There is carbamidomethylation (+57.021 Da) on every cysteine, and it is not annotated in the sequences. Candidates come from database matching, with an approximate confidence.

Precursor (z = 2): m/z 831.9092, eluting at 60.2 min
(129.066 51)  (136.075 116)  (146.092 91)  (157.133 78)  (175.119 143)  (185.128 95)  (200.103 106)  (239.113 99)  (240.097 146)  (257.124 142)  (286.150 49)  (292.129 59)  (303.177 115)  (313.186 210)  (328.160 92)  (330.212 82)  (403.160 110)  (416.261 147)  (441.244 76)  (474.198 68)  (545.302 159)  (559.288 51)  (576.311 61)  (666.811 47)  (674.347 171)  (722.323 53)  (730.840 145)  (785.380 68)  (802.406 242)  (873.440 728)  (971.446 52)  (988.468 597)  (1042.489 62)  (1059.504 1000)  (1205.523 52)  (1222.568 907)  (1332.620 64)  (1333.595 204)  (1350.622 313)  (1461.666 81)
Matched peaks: 1059.504 (y9), 1222.568 (y10), 873.440 (y7), 988.468 (y8), 1350.622 (y11), 802.406 (y6), 313.186 (b3), 1333.595 (y11-NH3), 674.347 (y5), 545.302 (y4), 416.261 (y3), 730.840 (y12-H2O 2+), 175.119 (y1), 257.124 (internal QQ), 136.075 (imm. Y), 303.177 (y2), 200.103 (internal AQ), 185.128 (b2), 328.160 (internal AQQ), 1461.666 (y12-NH3), 157.133 (a2), 441.244 (b4), 785.380 (y6-NH3), 1332.620 (y11-H2O), 292.129 (internal QY), 286.150 (y2-NH3), 666.811 (y11-H2O 2+)
Candidate: LAQQYADAQEEIQR
Confidence: 0.99
Mods: none; Formula: C70H111N21O26; Intensity explained: 86%; Protein: RDX (MEDL_36806, A0A8S3T3C9); Species: Mytilus edulis; Residues the ladder does not order: L1-A2

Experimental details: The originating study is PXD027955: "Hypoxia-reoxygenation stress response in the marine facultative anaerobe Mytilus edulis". The specimen is from Mytilus edulis. Sample details: material: digestive gland mitochondria; extract: phosphoprotein enrichment; treatment: normoxic control. Protease used: trypsin. Analysis was carried out on Q Exactive.